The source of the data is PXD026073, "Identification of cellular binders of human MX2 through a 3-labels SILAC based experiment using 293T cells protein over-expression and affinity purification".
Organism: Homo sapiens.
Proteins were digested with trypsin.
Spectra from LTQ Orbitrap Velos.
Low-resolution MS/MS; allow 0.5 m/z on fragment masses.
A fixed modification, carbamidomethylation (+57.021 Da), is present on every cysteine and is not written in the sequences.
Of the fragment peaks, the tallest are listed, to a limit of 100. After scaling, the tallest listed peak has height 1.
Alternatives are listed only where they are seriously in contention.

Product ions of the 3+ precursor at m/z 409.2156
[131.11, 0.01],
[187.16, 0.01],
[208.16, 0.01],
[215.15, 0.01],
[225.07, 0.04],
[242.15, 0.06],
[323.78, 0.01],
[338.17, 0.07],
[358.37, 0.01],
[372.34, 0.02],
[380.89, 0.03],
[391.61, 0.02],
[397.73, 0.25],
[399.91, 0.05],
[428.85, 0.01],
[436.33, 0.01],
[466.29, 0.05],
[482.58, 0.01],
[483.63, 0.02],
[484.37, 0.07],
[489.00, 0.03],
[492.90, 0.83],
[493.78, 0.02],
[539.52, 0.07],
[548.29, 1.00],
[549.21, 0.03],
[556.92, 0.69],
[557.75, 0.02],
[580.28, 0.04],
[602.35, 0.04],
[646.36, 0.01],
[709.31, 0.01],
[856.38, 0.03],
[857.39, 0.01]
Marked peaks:
mz,ion
338.17,y2 +YR
466.29,y3 +Q
580.28,y4 +N
709.31,y5 +E
856.38,y6 +F
492.90,y7²⁺ +K
556.92,y8²⁺ +Q
242.15,b2 +IQ
646.36,b5 +KFE
380.89,b6²⁺ +N
225.07,b2-NH3
857.39,y6+i
Plausible peptides:
* IQKFENQYR - 99%
Modified residues: none | Chemical formula: C55H84N16O16 | Theoretical neutral mass: 1224.6251 Da | Explained intensity: 51% | Backbone bonds with an ion: 7 of 8 | Protein match: Interferon-induced GTP-binding protein Mx1 (MX1, P20591) | Position in protein: 433-441 | Order not fixed by the main ion series: Y8-R9